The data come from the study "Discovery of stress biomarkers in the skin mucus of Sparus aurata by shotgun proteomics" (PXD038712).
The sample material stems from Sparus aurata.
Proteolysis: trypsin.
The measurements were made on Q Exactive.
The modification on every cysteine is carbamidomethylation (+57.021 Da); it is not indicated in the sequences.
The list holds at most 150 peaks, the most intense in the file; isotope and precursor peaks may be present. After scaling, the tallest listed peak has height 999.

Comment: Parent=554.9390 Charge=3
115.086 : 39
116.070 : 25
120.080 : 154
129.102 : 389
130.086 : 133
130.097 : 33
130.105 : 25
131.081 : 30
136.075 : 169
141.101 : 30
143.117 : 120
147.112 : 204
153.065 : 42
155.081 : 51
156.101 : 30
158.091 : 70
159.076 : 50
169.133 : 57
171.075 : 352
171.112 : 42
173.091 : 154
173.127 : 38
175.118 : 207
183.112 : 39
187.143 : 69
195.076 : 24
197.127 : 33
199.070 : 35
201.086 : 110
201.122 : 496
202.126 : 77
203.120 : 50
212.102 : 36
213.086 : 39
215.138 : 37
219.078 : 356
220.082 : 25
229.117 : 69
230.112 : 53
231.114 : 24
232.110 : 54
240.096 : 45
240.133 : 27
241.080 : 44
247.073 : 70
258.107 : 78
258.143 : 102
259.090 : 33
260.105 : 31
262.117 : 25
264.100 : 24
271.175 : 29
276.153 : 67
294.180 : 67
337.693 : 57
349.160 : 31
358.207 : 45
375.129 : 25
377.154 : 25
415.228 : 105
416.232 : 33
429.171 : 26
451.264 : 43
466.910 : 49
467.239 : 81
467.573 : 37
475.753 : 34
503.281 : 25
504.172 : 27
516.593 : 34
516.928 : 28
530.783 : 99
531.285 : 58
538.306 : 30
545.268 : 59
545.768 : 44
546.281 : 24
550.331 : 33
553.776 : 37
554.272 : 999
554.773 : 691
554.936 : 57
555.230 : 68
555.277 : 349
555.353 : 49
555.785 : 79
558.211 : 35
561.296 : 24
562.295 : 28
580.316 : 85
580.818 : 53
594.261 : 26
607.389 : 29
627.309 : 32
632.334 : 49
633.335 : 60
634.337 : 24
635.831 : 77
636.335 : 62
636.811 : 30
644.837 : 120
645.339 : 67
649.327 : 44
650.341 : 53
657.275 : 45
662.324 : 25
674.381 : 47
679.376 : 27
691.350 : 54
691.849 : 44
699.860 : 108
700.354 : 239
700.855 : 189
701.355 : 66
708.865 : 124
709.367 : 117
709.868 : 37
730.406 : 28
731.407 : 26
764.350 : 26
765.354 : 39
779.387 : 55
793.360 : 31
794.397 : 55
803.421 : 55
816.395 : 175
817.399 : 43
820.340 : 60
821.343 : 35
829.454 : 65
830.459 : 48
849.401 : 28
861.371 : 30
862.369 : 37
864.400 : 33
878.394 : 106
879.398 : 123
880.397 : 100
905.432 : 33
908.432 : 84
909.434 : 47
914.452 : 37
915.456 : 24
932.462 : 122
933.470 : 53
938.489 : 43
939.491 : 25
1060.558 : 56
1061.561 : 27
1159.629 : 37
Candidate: DMQEVKEELREEK
Reliability: very strong, 99%
Formula: C68H115N19O27S | Precursor error: +1.3 ppm | Intensity explained: 30% | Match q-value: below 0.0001 | Protein's organism: Sparus aurata
Identified fragments: 129.102 y1-H2O, 130.086 y1-NH3, 130.105 y1-H2O isotope, 147.112 y1, 219.078 a2, 220.082 a2 isotope, 247.073 b2, 258.143 y2-H2O, 276.153 y2, 337.693 y5++, 375.129 b3, 504.172 b4, 516.593 y12+++, 516.928 y12+++ isotope, 530.783 y8++, 531.285 y8++ isotope, 554.936 p+++, 561.296 y4, 580.316 y9++, 580.818 y9++ isotope, 635.831 y10-H2O++, 636.335 y10-H2O++ isotope, 644.837 y10++, 645.339 y10++ isotope, 674.381 y5, 699.860 y11-H2O++, 700.354 y11-NH3++, 700.855 y11-NH3++ isotope, 701.355 y11-NH3++ 2nd isotope, 708.865 y11++, 709.367 y11++ isotope, 709.868 y11++ 2nd isotope, 803.421 y6, 914.452 y7-H2O, 915.456 y7-H2O isotope, 932.462 y7, 933.470 y7 isotope, 1060.558 y8, 1061.561 y8 isotope, 1159.629 y9